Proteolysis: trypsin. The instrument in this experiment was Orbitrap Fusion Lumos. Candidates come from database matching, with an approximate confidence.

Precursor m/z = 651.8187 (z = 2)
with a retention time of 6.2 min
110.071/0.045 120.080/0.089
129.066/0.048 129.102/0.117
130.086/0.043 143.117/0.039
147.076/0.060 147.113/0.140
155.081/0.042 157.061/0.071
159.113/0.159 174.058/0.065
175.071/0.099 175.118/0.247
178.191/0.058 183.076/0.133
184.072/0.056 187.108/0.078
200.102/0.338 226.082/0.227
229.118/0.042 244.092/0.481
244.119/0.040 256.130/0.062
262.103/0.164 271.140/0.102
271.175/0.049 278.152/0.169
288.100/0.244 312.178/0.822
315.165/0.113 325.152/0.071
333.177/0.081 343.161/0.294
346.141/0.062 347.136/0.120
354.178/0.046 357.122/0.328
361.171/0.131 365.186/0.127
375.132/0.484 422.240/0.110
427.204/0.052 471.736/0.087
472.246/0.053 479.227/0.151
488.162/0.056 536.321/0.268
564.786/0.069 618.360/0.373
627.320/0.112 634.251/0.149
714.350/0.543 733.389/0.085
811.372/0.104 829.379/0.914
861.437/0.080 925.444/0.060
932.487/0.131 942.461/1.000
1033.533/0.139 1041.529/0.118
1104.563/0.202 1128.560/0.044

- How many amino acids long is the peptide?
  It has 12 residues.

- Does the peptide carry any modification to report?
  No reportable modification.

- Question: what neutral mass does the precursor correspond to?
  In daltons, 1301.623, from (m/z − 1.00728) × 2.

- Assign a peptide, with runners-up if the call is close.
  SSSVLDSSLDHR (confidence 99%)

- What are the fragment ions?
  H immonium 110.07 | a2 147.08 | b2-H2O 157.06 | internal-SV-CO 159.11 | b2 175.07 | y1 175.12 | internal-SV 187.11 | internal-LD 229.12 | b3-H2O 244.09 | b3 262.10 | y2 312.18 | a4 333.18 | b4-H2O 343.16 | b4 361.17 | y3 427.20 | y8^2 471.74 | y10^2 564.79 | y5 627.32 | y6 714.35 | y7-H2O 811.37 | y7 829.38 | y8-NH3 925.44 | y8 942.46 | y9 1041.53 | y10 1128.56

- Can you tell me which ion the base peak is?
  The annotation at m/z 942.461 is y8, which stands for the last 8 residues (LDSSLDHR), charge 1+.

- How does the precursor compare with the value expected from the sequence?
  Expected m/z 651.8179; deviation +1.3 ppm.